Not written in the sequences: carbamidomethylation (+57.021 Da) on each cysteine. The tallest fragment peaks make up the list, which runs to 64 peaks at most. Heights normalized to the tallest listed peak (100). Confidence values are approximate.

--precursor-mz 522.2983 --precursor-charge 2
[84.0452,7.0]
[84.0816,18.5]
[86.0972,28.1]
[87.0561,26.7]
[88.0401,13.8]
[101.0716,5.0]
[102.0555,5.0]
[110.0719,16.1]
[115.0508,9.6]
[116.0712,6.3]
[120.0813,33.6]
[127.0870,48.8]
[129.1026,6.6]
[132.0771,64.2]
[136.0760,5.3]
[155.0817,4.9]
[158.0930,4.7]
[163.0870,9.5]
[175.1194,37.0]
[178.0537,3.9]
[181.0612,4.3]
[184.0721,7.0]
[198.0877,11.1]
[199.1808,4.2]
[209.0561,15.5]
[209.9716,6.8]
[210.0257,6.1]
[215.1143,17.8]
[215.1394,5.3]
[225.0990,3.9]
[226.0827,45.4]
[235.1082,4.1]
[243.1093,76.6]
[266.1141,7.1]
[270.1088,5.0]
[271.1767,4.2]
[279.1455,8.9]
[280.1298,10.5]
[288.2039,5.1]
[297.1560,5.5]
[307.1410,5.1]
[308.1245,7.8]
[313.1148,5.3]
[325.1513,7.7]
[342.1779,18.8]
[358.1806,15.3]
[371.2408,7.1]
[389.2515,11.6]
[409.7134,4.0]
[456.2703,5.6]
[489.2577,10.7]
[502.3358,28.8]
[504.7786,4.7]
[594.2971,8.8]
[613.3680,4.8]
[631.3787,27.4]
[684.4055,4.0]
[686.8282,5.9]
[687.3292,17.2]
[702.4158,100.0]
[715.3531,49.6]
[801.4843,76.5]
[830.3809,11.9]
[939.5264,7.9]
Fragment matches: Imm-E-H2O (84.05), Imm-L/I (86.10), a1 (87.06), Imm-Q (101.07), Imm-E (102.06), y1-NH3 (158.09), y1 (175.12), a2 (215.11), int LT (215.14), b2-H2O (225.10), b2-NH3 (226.08), b2 (243.11), y2-NH3 (271.18), y2 (288.20), b3-NH3 (325.15), b3 (342.18), y3-H2O (371.24), y3 (389.25), y8-H2O 2+ (456.27), y4 (502.34), y5-H2O (613.37), y5 (631.38), y6-H2O (684.41), y6 (702.42), y7 (801.48)
Best match: NQVAELTLR
Estimated probability: 99%
PTMs: none; Elemental formula: C44H78N14O15; Calculated mass: 1042.5771 Da; Mass error: +4.7 ppm; Bonds covered: 7 of 8; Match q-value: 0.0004; Protein: sulfate adenylyltransferase (cysNC, A0A0S4KP79); Species: Candidatus Nitrospira; Precursor neutral mass: 1042.582 Da

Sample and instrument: The sample was prepared from Candidatus Nitrospira inopinata. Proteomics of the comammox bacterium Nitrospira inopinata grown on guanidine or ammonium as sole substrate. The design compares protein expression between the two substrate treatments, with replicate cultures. Proteolysis was carried out with trypsin. The measurements used Q Exactive HF as the mass spectrometer and HCD for fragmentation.